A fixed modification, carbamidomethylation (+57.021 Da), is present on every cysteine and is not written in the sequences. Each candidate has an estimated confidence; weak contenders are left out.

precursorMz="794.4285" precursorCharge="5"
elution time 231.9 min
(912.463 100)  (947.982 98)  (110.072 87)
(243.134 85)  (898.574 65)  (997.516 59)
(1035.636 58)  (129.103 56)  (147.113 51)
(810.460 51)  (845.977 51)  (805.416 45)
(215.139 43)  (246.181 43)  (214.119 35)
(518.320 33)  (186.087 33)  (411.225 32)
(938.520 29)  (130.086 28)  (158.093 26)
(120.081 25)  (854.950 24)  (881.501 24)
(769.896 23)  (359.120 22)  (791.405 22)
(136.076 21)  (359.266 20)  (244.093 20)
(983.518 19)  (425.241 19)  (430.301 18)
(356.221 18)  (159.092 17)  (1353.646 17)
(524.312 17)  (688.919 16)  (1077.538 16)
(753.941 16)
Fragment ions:
147.113,y1
246.181,y2
359.266,y3
430.301,y4
898.574,y10
1035.636,y11
518.320,y11^2
688.919,y14^2
810.460,y16^2
845.977,y17^2
881.501,y18^2
938.520,y19^2
243.134,b2
356.221,b3
769.896,b13^2
805.416,b14^2
854.950,b15^2
912.463,b16^2
947.982,b17^2
997.516,b18^2
129.103,y1-H2O
130.086,y1-NH3
425.241,b4-H2O
524.312,b5-H2O
215.139,a2
158.093,NA-CO internal
186.087,NA internal
214.119,VN internal
244.093,NE internal
359.120,NED internal
110.072,imm(H)
159.092,imm(W)
Top hit: IELSVWKDDLTTHAVDAVVNAANEDLLHGGGLALALVK
Match confidence: 0.99
Chemical formula: C177H287N47O56
Precursor error: +0.2 ppm
Explained intensity: 89%
Source protein: Protein mono-ADP-ribosyltransferase PARP9 (PARP9, Q8IXQ6)
Protein's organism: Homo sapiens

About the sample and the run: Sample organism: Homo sapiens. Experimental condition: material: peripheral blood mononuclear cells; treatment: inflammatory stimulation; extract: nuclear proteins; method: Q Exactive LC-MS/MS. Digestion was done with trypsin. Fragment ions were generated by HCD.